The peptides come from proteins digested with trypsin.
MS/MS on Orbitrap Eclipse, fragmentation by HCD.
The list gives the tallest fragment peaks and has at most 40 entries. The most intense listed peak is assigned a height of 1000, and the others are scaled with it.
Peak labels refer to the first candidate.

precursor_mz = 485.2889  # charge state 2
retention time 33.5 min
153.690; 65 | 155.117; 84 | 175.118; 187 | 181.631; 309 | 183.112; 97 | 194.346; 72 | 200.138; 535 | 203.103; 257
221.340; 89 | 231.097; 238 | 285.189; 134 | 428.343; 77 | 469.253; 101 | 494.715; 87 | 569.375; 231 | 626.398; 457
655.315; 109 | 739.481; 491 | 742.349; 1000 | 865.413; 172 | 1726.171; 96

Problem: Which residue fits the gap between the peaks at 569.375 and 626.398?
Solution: Here the gap is 57.023, a match for glycine (G) with its residue mass of 57.021.

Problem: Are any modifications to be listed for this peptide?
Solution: No modification to report.

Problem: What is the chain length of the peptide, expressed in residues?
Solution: 9 residues long.

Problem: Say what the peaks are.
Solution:
y1 +R 175.118
y5 569.375
y5++ 285.189
y6 +G 626.398
y7 +L 739.481
b2 +TE 231.097
a2 203.103

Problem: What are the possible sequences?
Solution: {"TELGPLIAR": "99%"}

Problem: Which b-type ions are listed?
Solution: b2.

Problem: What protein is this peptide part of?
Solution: Transcription initiation factor IIE subunit alpha (TFA1, P36100), residues 52 to 60.